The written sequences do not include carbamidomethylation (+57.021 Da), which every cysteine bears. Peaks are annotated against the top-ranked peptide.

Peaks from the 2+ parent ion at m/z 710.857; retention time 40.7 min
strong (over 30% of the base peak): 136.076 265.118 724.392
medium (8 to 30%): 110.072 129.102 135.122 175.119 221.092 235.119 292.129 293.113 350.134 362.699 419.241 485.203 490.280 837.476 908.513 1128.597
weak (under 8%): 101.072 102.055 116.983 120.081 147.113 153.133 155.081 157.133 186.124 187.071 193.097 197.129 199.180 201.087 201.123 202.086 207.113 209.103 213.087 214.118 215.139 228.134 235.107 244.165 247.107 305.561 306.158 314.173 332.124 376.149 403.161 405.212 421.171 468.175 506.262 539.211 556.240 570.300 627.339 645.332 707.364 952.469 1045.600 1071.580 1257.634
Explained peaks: 175.119: y1 +R, 306.158: y2 +M, 419.241: y3 +I, 490.280: y4 +A, 627.339: y5 +H, 724.392: y6 +P, 362.699: y6++, 837.476: y7 +L, 908.513: y8 +A, 1071.580: y9 +Y, 1128.597: y10 +G, 1257.634: y11 +E, 293.113: b2 +YE, 350.134: b3 +G, 707.364: y6-NH3, 332.124: b3-H2O, 265.118: a2, 187.071: int. EG, 193.097: int. GY-CO, 207.113: int. YA-CO, 209.103: int. HA, 221.092: int. GY, 235.107: int. YA, 235.119: int. PH, 292.129: int. GYA, 405.212: int. GYAL, 421.171: int. EGYA, 102.055: imm(E), 110.072: imm(H), 136.076: imm(Y)
Peptide call: YEGYALPHAIMR
Certainty: 99%
PTMs: none
Elemental formula: C65H97N17O17S
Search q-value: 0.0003
Precursor neutral mass: 1419.699 Da
Stretches of unproven order: none

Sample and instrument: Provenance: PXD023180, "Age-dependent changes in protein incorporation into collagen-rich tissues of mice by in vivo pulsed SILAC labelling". The sample analysed here came from Mus musculus. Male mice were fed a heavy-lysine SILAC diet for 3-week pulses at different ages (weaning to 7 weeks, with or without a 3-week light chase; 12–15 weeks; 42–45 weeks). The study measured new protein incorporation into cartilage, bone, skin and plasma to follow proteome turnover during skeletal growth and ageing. Conditions of this sample: treatment: pulsed SILAC heavy lysine diet. The proteins underwent trypsin digestion. Ions fragmented via HCD.